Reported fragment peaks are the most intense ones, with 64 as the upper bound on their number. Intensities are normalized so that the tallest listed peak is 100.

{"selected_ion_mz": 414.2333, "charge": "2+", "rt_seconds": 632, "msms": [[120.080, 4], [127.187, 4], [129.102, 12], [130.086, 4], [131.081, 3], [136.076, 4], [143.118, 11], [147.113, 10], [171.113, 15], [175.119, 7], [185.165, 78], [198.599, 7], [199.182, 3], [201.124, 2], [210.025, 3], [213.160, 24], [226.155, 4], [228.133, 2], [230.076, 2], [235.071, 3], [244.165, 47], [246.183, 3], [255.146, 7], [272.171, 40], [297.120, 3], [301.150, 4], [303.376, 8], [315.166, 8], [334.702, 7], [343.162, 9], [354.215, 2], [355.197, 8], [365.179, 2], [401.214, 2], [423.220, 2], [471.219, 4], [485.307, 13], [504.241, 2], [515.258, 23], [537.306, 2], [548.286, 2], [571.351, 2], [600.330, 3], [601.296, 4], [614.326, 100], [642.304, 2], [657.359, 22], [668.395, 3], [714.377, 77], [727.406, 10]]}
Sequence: IGGDIQPK
P(correct): 0.99
Calculated monoisotopic mass: 826.4549 Da
Neutral mass: 826.452 Da
What each peak is: 129.102 (y1-H2O+) | 130.086 (y1-NH3+) | 143.118 (a2+) | 147.113 (y1+) | 171.113 (b2+) | 226.155 (y2-H2O+) | 228.133 (b3+) | 230.076 (internal GGD) | 244.165 (y2+) | 315.166 (a4+) | 343.162 (b4+) | 354.215 (y3-H2O+) | 355.197 (y3-NH3+) | 485.307 (y4+) | 600.330 (y5+) | 657.359 (y6+) | 714.377 (y7+)

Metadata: Digestion was done with trypsin. The method of fragmentation was HCD.